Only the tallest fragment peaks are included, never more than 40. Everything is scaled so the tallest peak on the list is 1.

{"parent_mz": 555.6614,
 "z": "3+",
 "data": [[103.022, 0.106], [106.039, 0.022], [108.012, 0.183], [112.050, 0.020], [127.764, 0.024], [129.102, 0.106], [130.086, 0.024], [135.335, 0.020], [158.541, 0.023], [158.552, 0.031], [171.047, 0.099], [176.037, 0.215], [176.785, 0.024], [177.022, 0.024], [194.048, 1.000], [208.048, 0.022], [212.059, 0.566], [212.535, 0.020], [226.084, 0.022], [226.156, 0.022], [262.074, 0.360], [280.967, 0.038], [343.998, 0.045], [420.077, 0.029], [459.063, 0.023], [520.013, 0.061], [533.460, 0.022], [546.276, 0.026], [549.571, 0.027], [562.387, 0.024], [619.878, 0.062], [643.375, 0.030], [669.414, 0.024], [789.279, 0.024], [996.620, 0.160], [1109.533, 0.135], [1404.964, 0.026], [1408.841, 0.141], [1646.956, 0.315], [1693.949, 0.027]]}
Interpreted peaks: y(6) = 643.375; y(9) = 996.620; y(11)++ = 619.878; y(12)++ = 669.414; y(13) = 1408.841; y(1)-H2O = 129.102; y(1)-NH3 = 130.086
Interpretation: QQAVIEPKKPQATVK
Conf.: 0.90
Modified residues: none | Precursor error: +0.2 ppm | Intensity explained: 13% | Bond coverage: 5 of 14 | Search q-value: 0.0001 | From protein: Cell division protein DamX (damX, Q8X826) | Location: 259-273 | Observed mass: 1663.962 Da | Order not fixed by the main ion series: I5-E6, P7-K9, P10-K15

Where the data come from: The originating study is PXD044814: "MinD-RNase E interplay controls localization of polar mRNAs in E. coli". The sample under study is from Escherichia coli. Sample details: strain: chi1488 (minicell-producing); material: minicells (cell poles); extract: anti-GFP pull-down of MS2-GFP-bound RNA, on-bead tryptic digest. Digestion protease: trypsin. Instrument: Q Exactive Plus. Charge deconvolution was applied to those fragments whose charge was readable.